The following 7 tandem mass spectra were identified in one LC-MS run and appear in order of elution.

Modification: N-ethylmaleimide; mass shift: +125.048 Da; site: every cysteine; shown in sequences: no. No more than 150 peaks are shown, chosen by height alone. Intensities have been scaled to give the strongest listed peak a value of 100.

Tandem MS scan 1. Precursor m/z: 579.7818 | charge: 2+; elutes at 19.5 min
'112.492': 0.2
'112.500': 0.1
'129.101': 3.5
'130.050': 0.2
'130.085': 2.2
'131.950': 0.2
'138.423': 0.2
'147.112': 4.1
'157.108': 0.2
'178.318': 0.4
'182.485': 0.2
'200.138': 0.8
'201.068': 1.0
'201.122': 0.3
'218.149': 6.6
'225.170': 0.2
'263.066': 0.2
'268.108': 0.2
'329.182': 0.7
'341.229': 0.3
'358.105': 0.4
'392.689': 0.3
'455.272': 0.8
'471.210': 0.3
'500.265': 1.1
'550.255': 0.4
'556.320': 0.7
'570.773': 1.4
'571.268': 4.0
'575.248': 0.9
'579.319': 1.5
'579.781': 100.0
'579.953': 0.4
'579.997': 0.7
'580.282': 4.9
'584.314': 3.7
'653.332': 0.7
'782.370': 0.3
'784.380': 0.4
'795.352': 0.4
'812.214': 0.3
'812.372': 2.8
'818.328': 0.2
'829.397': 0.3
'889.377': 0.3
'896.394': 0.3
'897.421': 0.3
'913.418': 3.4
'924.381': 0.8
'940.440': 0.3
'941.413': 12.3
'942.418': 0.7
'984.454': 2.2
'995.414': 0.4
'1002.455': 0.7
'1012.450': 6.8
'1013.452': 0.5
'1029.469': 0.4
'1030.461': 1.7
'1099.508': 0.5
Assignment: RLANECEAK
Probability: 0.99
Lower-ranked matches: -
Formula: C47H79N15O17S
Cleavages seen: 8 of 8
Protein's organism: Rhodotorula toruloides
Measured neutral mass: 1157.549 Da
Matched peaks:
m/z 129.101: y_1-H2O
m/z 130.085: y_1-NH3
m/z 147.112: y_1
m/z 200.138: y_2-H2O
m/z 201.122: y_2-NH3
m/z 218.149: y_2
m/z 329.182: y_3-H2O
m/z 341.229: b_3
m/z 358.105: internal EC
m/z 455.272: b_4
m/z 471.210: b_7 2+
m/z 556.320: a_5
m/z 570.773: precursor-H2O 2+
m/z 571.268: precursor-NH3 2+
m/z 575.248: y_4
m/z 579.781: precursor 2+
m/z 580.282: precursor 2+ M+1
m/z 584.314: b_5
m/z 784.380: a_6
m/z 812.372: b_6
m/z 818.328: y_6
m/z 889.377: y_7
m/z 913.418: a_7
m/z 924.381: b_7-NH3
m/z 941.413: b_7
m/z 942.418: b_7 M+1
m/z 984.454: a_8
m/z 1002.455: y_8
m/z 1012.450: b_8
m/z 1013.452: b_8 M+1

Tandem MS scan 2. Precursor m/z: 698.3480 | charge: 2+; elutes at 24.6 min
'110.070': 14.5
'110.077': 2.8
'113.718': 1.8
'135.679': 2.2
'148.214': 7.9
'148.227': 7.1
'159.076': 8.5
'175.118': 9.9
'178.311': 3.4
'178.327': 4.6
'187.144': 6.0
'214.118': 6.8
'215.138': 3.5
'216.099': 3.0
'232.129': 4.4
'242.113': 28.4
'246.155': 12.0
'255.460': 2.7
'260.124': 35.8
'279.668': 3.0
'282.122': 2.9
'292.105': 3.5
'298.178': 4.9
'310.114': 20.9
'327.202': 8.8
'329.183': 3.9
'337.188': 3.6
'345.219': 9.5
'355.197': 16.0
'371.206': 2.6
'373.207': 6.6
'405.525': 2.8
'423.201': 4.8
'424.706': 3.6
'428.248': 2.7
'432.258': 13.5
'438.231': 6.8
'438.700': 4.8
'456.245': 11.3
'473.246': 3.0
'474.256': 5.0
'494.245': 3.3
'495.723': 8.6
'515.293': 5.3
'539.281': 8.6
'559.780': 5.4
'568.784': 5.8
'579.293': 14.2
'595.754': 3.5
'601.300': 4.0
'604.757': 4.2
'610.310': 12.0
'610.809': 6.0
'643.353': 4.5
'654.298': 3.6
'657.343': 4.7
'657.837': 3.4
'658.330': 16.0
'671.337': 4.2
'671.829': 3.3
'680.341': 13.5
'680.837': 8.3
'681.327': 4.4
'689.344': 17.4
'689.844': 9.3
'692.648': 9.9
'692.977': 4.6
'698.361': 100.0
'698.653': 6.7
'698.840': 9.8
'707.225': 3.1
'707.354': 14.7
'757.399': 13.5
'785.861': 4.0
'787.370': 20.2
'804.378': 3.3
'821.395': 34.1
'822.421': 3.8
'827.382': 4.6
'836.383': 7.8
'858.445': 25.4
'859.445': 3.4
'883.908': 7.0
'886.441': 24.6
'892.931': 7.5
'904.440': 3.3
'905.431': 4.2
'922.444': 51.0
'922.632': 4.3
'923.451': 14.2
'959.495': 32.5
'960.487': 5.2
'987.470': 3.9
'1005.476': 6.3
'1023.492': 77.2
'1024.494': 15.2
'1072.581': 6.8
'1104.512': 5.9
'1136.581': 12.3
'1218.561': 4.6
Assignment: TGTLTTNQM(ox)SVAR
Probability: 0.99
Lower-ranked matches: -
Formula: C55H98N18O22S
Cleavages seen: 11 of 12
Measured neutral mass: 1394.681 Da
Matched peaks:
m/z 159.076: b_2
m/z 175.118: y_1
m/z 187.144: internal TL-CO
m/z 215.138: internal TL
m/z 216.099: internal TN
m/z 232.129: a_3
m/z 242.113: b_3-H2O
m/z 246.155: y_2
m/z 260.124: b_3
m/z 345.219: y_3
m/z 355.197: b_4-H2O
m/z 373.207: b_4
m/z 432.258: y_4
m/z 456.245: b_5-H2O
m/z 474.256: b_5
m/z 515.293: y_5-CH4SO
m/z 559.780: y_10-H2O 2+
m/z 568.784: y_10 2+
m/z 579.293: y_5
m/z 610.310: y_11-H2O 2+
m/z 610.809: y_11-H2O 2+ M+1
m/z 643.353: y_6-CH4SO
m/z 671.337: b_7-H2O
m/z 689.344: b_7
m/z 707.354: y_6
m/z 757.399: y_7-CH4SO
m/z 804.378: y_7-NH3
m/z 821.395: y_7
m/z 858.445: y_8-CH4SO
m/z 859.445: y_8-CH4SO M+1
m/z 904.440: y_8-H2O
m/z 905.431: y_8-NH3
m/z 922.444: y_8
m/z 923.451: y_8 M+1
m/z 959.495: y_9-CH4SO
m/z 987.470: b_10-CH4SO
m/z 1005.476: y_9-H2O
m/z 1023.492: y_9
m/z 1024.494: y_9 M+1
m/z 1136.581: y_10

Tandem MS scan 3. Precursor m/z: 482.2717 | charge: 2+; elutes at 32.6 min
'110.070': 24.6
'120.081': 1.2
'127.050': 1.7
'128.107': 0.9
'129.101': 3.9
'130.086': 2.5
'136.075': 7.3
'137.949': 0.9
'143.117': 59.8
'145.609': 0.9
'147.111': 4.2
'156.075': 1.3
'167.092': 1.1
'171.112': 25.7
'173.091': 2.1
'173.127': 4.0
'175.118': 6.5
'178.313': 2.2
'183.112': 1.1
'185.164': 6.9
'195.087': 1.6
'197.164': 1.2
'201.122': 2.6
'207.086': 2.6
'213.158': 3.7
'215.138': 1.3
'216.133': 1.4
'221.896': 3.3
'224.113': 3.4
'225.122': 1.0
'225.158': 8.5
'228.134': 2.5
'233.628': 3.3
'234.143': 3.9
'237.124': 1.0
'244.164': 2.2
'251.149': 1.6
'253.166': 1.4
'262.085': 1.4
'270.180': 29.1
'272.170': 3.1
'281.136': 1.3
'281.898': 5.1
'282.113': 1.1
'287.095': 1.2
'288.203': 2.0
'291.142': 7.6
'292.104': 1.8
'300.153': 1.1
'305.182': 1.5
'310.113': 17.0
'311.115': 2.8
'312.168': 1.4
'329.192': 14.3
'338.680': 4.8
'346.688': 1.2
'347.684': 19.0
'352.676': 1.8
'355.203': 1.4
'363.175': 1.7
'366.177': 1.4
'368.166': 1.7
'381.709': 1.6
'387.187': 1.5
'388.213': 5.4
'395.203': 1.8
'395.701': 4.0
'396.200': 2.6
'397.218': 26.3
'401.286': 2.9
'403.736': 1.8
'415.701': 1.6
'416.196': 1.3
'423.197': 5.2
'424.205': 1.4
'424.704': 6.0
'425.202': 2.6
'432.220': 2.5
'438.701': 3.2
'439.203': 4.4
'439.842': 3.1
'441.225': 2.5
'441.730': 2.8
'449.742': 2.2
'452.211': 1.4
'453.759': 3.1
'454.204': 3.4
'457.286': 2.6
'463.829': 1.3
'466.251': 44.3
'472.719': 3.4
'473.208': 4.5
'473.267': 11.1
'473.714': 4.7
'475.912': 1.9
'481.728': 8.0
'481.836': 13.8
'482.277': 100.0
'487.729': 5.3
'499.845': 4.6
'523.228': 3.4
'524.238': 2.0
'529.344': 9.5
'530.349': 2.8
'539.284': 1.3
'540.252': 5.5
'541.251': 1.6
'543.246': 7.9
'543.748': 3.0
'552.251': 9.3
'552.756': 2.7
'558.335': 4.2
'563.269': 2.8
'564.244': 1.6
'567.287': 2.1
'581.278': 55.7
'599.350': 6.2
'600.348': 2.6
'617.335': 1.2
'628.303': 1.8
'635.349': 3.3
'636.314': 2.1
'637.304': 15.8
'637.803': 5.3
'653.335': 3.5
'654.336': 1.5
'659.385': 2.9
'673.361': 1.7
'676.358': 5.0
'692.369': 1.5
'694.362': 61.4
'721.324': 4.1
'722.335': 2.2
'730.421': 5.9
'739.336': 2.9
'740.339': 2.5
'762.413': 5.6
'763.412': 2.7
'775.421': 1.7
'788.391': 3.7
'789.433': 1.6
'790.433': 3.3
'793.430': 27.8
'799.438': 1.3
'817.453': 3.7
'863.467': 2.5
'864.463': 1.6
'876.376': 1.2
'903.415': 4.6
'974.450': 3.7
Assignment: GLVLDHGPR
Probability: 0.99
Lower-ranked matches: -
Formula: C42H70N14O12
Cleavages seen: 8 of 8
Measured neutral mass: 962.529 Da
Matched peaks:
m/z 110.070: imm H
m/z 143.117: a_2
m/z 167.092: internal HG-CO
m/z 171.112: b_2
m/z 175.118: y_1
m/z 185.164: internal LV-CO
m/z 195.087: internal HG
m/z 213.158: internal LV
m/z 233.628: y_4 2+
m/z 270.180: b_3
m/z 272.170: y_2
m/z 291.142: y_5 2+
m/z 310.113: internal DHG
m/z 311.115: internal DHG M+1
m/z 312.168: y_3-NH3
m/z 329.192: y_3
m/z 338.680: y_6-H2O 2+
m/z 346.688: b_7 2+
m/z 347.684: y_6 2+
m/z 366.177: internal LDH
m/z 388.213: y_7-H2O 2+
m/z 397.218: y_7 2+
m/z 423.197: internal LDHG
m/z 453.759: y_8 2+
m/z 466.251: y_4
m/z 473.267: precursor-H2O 2+
m/z 563.269: y_5-H2O
m/z 581.278: y_5
m/z 617.335: b_6-H2O
m/z 635.349: b_6
m/z 692.369: b_7
m/z 694.362: y_6
m/z 775.421: y_7-H2O
m/z 793.430: y_7

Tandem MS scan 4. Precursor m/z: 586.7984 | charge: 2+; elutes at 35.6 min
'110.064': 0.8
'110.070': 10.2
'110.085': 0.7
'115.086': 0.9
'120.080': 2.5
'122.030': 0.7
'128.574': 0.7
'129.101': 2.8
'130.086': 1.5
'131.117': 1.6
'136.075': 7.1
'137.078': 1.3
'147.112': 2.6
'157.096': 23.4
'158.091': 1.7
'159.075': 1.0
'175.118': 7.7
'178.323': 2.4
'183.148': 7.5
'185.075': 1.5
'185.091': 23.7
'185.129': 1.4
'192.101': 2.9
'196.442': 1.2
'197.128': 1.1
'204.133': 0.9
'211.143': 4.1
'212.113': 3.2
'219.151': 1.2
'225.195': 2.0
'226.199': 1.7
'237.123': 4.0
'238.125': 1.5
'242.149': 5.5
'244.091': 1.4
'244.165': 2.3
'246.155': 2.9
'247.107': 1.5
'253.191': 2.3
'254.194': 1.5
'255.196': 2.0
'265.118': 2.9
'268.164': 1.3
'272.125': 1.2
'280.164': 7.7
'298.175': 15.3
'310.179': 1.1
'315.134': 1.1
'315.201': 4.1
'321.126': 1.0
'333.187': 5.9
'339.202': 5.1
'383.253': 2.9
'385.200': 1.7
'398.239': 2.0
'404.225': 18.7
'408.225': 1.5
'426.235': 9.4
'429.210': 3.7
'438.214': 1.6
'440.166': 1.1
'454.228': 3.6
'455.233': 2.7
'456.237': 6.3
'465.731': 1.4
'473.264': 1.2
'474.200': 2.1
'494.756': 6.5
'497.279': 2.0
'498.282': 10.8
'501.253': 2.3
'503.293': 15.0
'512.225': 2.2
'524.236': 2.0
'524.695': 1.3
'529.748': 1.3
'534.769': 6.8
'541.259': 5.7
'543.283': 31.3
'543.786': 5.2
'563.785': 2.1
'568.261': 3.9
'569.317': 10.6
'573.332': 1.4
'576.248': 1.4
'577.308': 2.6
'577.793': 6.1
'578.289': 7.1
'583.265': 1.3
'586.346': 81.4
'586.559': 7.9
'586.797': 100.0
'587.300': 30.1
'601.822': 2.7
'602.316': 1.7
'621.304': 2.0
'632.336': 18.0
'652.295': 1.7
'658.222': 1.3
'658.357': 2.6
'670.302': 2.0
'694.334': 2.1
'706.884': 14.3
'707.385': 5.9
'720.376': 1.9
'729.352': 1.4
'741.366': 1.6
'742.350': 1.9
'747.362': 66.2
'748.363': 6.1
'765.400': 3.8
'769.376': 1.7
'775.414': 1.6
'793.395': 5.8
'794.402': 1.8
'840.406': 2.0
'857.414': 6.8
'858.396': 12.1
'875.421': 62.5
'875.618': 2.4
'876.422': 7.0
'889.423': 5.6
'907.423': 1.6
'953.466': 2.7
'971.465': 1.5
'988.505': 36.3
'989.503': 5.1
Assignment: SPLQDEVASAR
Probability: 0.99
Lower-ranked matches: -
Formula: C48H81N15O19
Cleavages seen: 10 of 10
Measured neutral mass: 1171.582 Da
Matched peaks:
m/z 157.096: a_2
m/z 158.091: y_1-NH3
m/z 159.075: internal AS
m/z 175.118: y_1
m/z 183.148: internal PL-CO
m/z 185.091: b_2
m/z 211.143: internal PL
m/z 242.149: internal LQ
m/z 244.091: internal QD
m/z 246.155: y_2
m/z 280.164: b_3-H2O
m/z 298.175: b_3
m/z 333.187: y_3
m/z 339.202: internal PLQ
m/z 398.239: a_4
m/z 404.225: y_4
m/z 408.225: b_4-H2O
m/z 426.235: b_4
m/z 429.210: y_8-H2O 2+
m/z 438.214: y_8 2+
m/z 454.228: internal PLQD
m/z 494.756: y_9 2+
m/z 503.293: y_5
m/z 524.236: b_5-NH3
m/z 534.769: y_10-NH3 2+
m/z 541.259: b_5
m/z 543.283: y_10 2+
m/z 543.786: y_10 2+ M+1
m/z 577.793: precursor-H2O 2+
m/z 578.289: precursor-NH3 2+
m/z 586.797: precursor 2+
m/z 587.300: precursor 2+ M+1
m/z 632.336: y_6
m/z 652.295: b_6-H2O
m/z 670.302: b_6
m/z 729.352: y_7-H2O
m/z 747.362: y_7
m/z 748.363: y_7 M+1
m/z 769.376: b_7
m/z 840.406: b_8
m/z 857.414: y_8-H2O
m/z 858.396: y_8-NH3
m/z 875.421: y_8
m/z 876.422: y_8 M+1
m/z 988.505: y_9
m/z 989.503: y_9 M+1

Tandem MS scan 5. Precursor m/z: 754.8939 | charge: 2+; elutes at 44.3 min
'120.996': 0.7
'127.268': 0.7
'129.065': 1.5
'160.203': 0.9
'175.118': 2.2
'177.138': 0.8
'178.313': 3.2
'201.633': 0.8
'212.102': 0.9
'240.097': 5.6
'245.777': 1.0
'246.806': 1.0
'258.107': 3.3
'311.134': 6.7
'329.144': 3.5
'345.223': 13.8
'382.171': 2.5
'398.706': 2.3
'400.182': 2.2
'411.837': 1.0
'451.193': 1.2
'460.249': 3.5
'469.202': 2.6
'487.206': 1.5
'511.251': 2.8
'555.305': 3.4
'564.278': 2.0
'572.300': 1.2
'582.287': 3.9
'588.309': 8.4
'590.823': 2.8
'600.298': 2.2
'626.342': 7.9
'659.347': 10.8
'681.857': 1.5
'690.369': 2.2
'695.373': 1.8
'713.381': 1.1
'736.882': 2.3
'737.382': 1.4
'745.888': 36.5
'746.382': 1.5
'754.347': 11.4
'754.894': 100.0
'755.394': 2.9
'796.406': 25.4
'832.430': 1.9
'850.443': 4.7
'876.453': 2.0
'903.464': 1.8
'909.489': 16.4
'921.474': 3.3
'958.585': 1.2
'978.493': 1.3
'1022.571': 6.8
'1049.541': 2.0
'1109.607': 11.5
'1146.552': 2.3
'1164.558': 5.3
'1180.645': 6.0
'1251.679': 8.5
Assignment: EQAASLIHAGADGLR
Probability: 0.99
Lower-ranked matches: -
Formula: C63H105N21O22
Cleavages seen: 13 of 14
Measured neutral mass: 1507.773 Da
Matched peaks:
m/z 129.065: internal AG
m/z 175.118: y_1
m/z 240.097: b_2-H2O
m/z 258.107: b_2
m/z 311.134: b_3-H2O
m/z 329.144: b_3
m/z 345.223: y_3
m/z 382.171: b_4-H2O
m/z 398.706: y_8 2+
m/z 400.182: b_4
m/z 460.249: y_4
m/z 469.202: b_5-H2O
m/z 555.305: y_11 2+
m/z 572.300: a_6
m/z 582.287: b_6-H2O
m/z 588.309: y_6
m/z 590.823: y_12 2+
m/z 600.298: b_6
m/z 626.342: y_13 2+
m/z 659.347: y_7
m/z 681.857: y_14-NH3 2+
m/z 690.369: y_14 2+
m/z 695.373: b_7-H2O
m/z 713.381: b_7
m/z 745.888: precursor-H2O 2+
m/z 754.894: precursor 2+
m/z 755.394: precursor 2+ M+1
m/z 796.406: y_8
m/z 832.430: b_8-H2O
m/z 850.443: b_8
m/z 903.464: b_9-H2O
m/z 909.489: y_9
m/z 921.474: b_9
m/z 978.493: b_10
m/z 1022.571: y_10
m/z 1049.541: b_11
m/z 1109.607: y_11
m/z 1146.552: b_12-H2O
m/z 1164.558: b_12
m/z 1180.645: y_12
m/z 1251.679: y_13

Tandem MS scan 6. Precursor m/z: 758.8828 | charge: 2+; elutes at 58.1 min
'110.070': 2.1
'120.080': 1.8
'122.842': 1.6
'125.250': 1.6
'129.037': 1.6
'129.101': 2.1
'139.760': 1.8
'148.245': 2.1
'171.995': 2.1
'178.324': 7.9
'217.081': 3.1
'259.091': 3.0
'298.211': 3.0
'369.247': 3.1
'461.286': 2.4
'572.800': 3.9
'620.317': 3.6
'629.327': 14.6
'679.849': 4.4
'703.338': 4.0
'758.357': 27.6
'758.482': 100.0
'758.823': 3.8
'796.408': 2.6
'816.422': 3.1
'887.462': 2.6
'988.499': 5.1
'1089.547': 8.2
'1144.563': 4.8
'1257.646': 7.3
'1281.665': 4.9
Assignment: GTTPATTALNALDDR
Probability: 0.99
Lower-ranked matches: -
Formula: C62H105N19O25
Cleavages seen: 7 of 14
Measured neutral mass: 1515.751 Da
Matched peaks:
m/z 620.317: y_12-H2O 2+
m/z 629.327: y_12 2+
m/z 679.849: y_13 2+
m/z 703.338: y_6
m/z 816.422: y_7
m/z 887.462: y_8
m/z 988.499: y_9
m/z 1089.547: y_10
m/z 1257.646: y_12

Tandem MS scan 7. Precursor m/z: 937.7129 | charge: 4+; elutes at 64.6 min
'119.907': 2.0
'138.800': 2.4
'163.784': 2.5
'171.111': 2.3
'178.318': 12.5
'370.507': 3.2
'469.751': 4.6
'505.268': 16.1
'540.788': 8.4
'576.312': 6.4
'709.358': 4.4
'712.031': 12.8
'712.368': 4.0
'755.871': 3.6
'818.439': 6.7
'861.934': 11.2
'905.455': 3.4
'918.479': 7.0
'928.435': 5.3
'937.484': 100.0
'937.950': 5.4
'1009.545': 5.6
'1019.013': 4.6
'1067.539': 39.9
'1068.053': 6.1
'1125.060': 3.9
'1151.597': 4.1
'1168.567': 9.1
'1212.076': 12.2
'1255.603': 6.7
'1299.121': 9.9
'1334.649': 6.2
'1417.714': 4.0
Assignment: TPIAQLEANAAASSSSDPNSLSFAPVTHHNASGLTQR
Probability: 0.90
Lower-ranked matches: -
Formula: C158H251N49O57
Cleavages seen: 12 of 36
Measured neutral mass: 3746.822 Da
Matched peaks:
m/z 171.111: a_2
m/z 709.358: y_13 2+
m/z 712.031: y_20 3+
m/z 712.368: y_20 3+ M+1
m/z 861.934: y_16 2+
m/z 918.479: y_17 2+
m/z 1009.545: b_10
m/z 1019.013: y_19 2+
m/z 1067.539: y_20 2+
m/z 1125.060: y_21 2+
m/z 1151.597: b_12
m/z 1168.567: y_22 2+
m/z 1212.076: y_23 2+
m/z 1255.603: y_24 2+
m/z 1299.121: y_25 2+
m/z 1334.649: y_26 2+
m/z 1417.714: y_13

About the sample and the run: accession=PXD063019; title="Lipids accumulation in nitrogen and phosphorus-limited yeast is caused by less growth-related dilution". The study covers Yarrowia lipolytica and Rhodotorula toruloides. Sample conditions: strain: IFO0880; material: cells; method: label-free data-dependent acquisition, Orbitrap Fusion Lumos. The protease used was trypsin. Note that fragmentation was by HCD.